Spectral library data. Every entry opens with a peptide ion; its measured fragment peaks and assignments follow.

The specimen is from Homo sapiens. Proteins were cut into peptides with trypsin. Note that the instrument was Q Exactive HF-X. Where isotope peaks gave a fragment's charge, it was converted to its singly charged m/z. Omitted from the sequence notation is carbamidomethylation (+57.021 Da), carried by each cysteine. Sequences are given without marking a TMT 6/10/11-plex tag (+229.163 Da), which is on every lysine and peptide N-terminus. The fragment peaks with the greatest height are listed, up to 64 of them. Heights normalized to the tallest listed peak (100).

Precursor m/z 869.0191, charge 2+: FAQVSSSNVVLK
101.071 : 4% [imm Q]
102.055 : 3%
110.071 : 17%
120.081 : 5% [imm F]
136.076 : 9%
155.126 : 5%
156.124 : 5%
158.093 : 3%
158.130 : 3%
158.137 : 3%
173.150 : 8%
175.119 : 12%
175.157 : 4%
176.160 : 5%
186.153 : 6%
188.160 : 7%
213.087 : 3%
230.171 : 100% [intact tag]
246.157 : 13%
248.181 : 12%
249.160 : 3%
272.172 : 5%
313.245 : 3%
349.245 : 12% [a1]
376.277 : 35% [y1]
377.240 : 22% [b1]
420.282 : 5% [a2]
448.277 : 20% [b2]
489.361 : 25% [y2]
548.341 : 6% [a3]
576.336 : 34% [b3]
588.430 : 14% [y3]
647.409 : 5% [a4]
675.405 : 15% [b4]
687.499 : 4% [y4]
762.437 : 3% [b5]
763.440 : 4%
860.518 : 2%
888.576 : 4% [y6]
976.610 : 3%
1022.550 : 2% [a8]
1033.532 : 4%
1050.544 : 15% [b8]
1062.639 : 12% [y8]
1121.564 : 3%
1138.575 : 3%
1150.617 : 11%
1162.713 : 5%
1205.650 : 5%
1217.745 : 3%
1234.627 : 5%
1248.680 : 10% [b10]
1304.776 : 3%
1333.747 : 4%
1360.802 : 4% [y11]
1362.769 : 4%
1418.820 : 11%
1531.905 : 3%
1562.886 : 4%
1579.912 : 7%
1581.918 : 13%
1614.940 : 4%
1721.015 : 5%
1738.040 : 60%
ID confidence: 0.99

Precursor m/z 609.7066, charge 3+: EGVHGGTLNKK
102.055 : 3% [imm E]
110.072 : 6% [imm H]
155.126 : 3%
156.124 : 3%
158.131 : 2%
158.136 : 2%
173.150 : 4%
175.119 : 3%
175.157 : 1%
176.160 : 2%
186.154 : 2%
188.160 : 2%
213.088 : 1%
214.823 : 2%
214.831 : 2%
230.171 : 34% [intact tag]
231.098 : 2%
241.083 : 4%
259.093 : 1%
288.204 : 1%
313.245 : 2%
331.219 : 3% [a1]
359.214 : 6% [b1]
376.277 : 7% [y1]
416.235 : 8% [b2]
487.309 : 8% [a3]
515.304 : 11% [b3]
624.369 : 3% [a4]
652.363 : 6% [b4]
709.385 : 2% [b5]
733.535 : 1% [y2]
847.581 : 1% [y3]
848.583 : 3%
1018.628 : 4%
1021.638 : 3%
1061.711 : 2% [y5]
1118.733 : 3% [y6]
1155.687 : 3%
1158.694 : 2%
1159.765 : 4%
1161.773 : 4%
1175.755 : 10% [y7]
1312.795 : 1%
1313.818 : 15%
1316.891 : 13%
1441.823 : 2%
1452.844 : 1%
1468.908 : 4% [y10]
1470.856 : 2%
1495.839 : 2%
1500.852 : 1%
1512.861 : 2%
1513.860 : 7%
1517.875 : 8%
1598.951 : 5%
1605.804 : 1%
1652.967 : 8%
1655.975 : 5%
1670.988 : 77%
1688.035 : 1%
1763.931 : 4%
1784.082 : 2%
1810.098 : 8%
1828.114 : 100%
ID confidence: 0.99

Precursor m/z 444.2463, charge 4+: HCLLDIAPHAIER
110.071 : 13% [imm H]
116.017 : 3%
116.071 : 2%
120.081 : 3%
133.043 : 11% [imm C(cam)]
136.076 : 3%
157.134 : 2%
158.093 : 3% [y1-NH3]
170.121 : 8%
173.150 : 7%
175.119 : 11% [y1]
175.157 : 4%
176.160 : 6%
184.119 : 2% [b1^2]
186.153 : 3%
188.160 : 4%
192.632 : 3%
201.124 : 9%
207.125 : 2%
209.104 : 2%
214.258 : 3%
229.119 : 4%
230.171 : 65% [intact tag]
235.119 : 7%
246.128 : 3%
248.181 : 2%
264.134 : 4% [b2^2]
287.137 : 2% [y2-NH3]
287.193 : 20%
303.224 : 23%
306.156 : 2%
313.208 : 8%
315.260 : 6%
330.234 : 3%
331.219 : 100%
339.235 : 5% [a1]
343.255 : 12%
367.230 : 13% [b1]
372.281 : 6%
376.276 : 7%
400.277 : 7%
416.308 : 23%
417.246 : 2% [y3]
426.292 : 4%
436.252 : 2%
448.244 : 3%
457.299 : 2%
477.324 : 2%
487.277 : 14%
499.266 : 11% [a2]
527.261 : 6% [b2]
612.351 : 4% [a3]
618.368 : 2%
625.343 : 10% [y5]
722.396 : 7% [y6]
816.414 : 4%
868.457 : 6% [b5]
872.492 : 3%
1129.648 : 3%
1131.651 : 2%
1155.658 : 2%
1173.673 : 27%
1308.817 : 4%
1330.794 : 12%
ID confidence: 0.99

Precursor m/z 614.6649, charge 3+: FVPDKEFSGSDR
110.071 : 16%
112.087 : 4% [imm R-NH3]
120.081 : 8% [imm F]
136.076 : 5%
158.093 : 5% [y1-NH3]
173.150 : 8%
175.119 : 34% [y1]
175.157 : 3%
176.160 : 6%
186.153 : 5%
188.160 : 6%
214.792 : 6%
230.171 : 100% [intact tag]
248.181 : 3%
315.260 : 13%
343.255 : 19%
349.244 : 8% [a1]
376.276 : 20%
377.240 : 26% [b1]
402.292 : 5%
430.287 : 19%
448.313 : 4% [a2]
463.309 : 3%
476.308 : 15% [b2]
487.309 : 3%
539.341 : 11%
543.584 : 3%
549.590 : 6%
553.590 : 3%
555.594 : 4%
559.594 : 6%
560.362 : 10%
563.595 : 6%
565.597 : 4%
569.598 : 5%
573.598 : 4%
642.328 : 3%
668.301 : 3% [y6]
688.388 : 7% [b4]
690.404 : 4%
799.457 : 22%
815.410 : 3%
834.940 : 4%
886.490 : 16%
999.570 : 4%
1000.487 : 6%
1027.684 : 5%
1045.645 : 3% [b5]
1071.608 : 41%
1154.603 : 18% [y8]
1174.691 : 10% [b6]
1192.701 : 4%
1210.559 : 5%
1366.681 : 4% [y10]
1367.686 : 16%
1444.786 : 15%
1465.746 : 5% [y11]
1528.723 : 3%
1684.855 : 12%
1686.865 : 22%
1723.784 : 5%
1735.786 : 5%
1842.984 : 31%
1843.089 : 55%
ID confidence: 0.99